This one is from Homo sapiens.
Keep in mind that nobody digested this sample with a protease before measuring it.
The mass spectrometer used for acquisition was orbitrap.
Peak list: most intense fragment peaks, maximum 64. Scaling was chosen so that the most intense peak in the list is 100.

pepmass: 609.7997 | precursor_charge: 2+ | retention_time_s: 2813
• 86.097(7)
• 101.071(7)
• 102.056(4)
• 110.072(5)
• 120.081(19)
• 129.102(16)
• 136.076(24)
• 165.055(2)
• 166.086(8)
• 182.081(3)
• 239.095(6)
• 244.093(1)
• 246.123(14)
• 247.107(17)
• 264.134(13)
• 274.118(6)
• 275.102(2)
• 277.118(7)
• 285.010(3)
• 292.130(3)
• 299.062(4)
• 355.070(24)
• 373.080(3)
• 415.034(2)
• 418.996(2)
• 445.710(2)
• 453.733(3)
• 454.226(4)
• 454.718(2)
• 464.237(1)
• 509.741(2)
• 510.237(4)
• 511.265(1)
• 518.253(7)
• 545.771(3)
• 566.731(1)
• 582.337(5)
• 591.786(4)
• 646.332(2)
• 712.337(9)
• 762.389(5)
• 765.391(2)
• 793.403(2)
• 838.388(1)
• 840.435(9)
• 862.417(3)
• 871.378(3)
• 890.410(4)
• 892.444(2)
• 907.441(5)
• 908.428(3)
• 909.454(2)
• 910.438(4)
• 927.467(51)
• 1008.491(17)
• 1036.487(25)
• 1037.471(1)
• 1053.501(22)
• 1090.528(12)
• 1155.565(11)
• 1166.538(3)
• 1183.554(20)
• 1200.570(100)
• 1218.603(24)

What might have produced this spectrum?
QYSKRFNEF
Estimated probability: 0.99

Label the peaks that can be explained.
166.09: y1
712.34: y5
840.44: y6
927.47: y7
464.24: y7 2+
1090.53: y8
545.77: y8 2+
292.13: b2
1053.50: b8
277.12: y2-H2O
909.45: y7-H2O
910.44: y7-NH3
274.12: b2-H2O
275.10: b2-NH3
646.33: b5-NH3
793.40: b6-NH3
907.44: b7-NH3
453.73: b7-H2O 2+
454.23: b7-NH3 2+
1036.49: b8-NH3
518.25: b8-H2O 2+
101.07: a1
264.13: a2
244.09: NE internal
102.06: E immonium
120.08: F immonium
136.08: Y immonium

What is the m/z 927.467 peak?
m/z 927.467 is labelled y7, which refers to the last 7 residues (SKRFNEF), charge 1+.